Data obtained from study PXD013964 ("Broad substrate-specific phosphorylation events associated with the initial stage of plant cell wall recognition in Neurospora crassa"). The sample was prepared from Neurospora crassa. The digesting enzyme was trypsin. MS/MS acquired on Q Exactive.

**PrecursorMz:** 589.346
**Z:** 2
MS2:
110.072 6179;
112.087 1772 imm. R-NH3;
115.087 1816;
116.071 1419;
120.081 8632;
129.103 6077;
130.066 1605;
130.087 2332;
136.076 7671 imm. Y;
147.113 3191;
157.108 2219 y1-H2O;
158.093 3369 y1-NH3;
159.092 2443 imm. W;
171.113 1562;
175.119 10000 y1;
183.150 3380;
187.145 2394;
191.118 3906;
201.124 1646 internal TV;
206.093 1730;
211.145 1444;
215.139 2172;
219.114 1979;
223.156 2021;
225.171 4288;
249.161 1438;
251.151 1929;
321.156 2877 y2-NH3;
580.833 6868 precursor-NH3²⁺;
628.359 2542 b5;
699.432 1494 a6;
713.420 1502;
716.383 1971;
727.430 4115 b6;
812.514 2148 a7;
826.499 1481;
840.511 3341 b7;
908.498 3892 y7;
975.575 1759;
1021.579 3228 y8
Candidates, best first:
- RIAWTVLYR | high, 99%
Modified residues: none; Formula: C56H88N16O12; Calculated mass: 1176.6768 Da; Explained intensity: 47%; Backbone bonds with an ion: 6 of 8; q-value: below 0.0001